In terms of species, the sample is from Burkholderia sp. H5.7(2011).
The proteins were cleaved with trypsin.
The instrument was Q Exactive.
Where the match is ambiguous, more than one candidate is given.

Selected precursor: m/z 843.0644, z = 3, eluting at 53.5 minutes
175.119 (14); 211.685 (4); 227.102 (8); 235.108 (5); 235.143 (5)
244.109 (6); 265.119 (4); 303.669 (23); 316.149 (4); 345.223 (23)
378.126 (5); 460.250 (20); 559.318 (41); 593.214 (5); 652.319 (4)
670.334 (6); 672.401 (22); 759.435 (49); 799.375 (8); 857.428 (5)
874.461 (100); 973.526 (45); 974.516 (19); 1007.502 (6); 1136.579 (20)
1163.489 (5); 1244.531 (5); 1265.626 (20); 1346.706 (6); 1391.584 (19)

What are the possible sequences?
FDDTNPEKESVEYVDSIVDAVR (confidence 0.99)

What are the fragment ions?
y8 = 874.461, y7 = 759.435, y9 = 973.526, y5 = 559.318, y3 = 345.223, y6 = 672.401, y4 = 460.250, y10 = 1136.579, y11 = 1265.626, b12 = 1391.584, y1 = 175.119, internal PE = 227.102, internal PEKESV = 670.334, y12-H2O = 1346.706, a2 = 235.108, b11-H2O = 1244.531, b10 = 1163.489, y8-NH3 = 857.428, b3 = 378.126, b5 = 593.214, internal ESV = 316.149

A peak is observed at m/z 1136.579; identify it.
That peak, m/z 1136.579, is y10: the last 10 residues (YVDSIVDAVR), charge 1+.

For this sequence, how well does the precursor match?
The mass error is -1.9 ppm, as the calculated m/z is 843.0660.

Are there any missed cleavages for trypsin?
The sequence shows 1: after K8.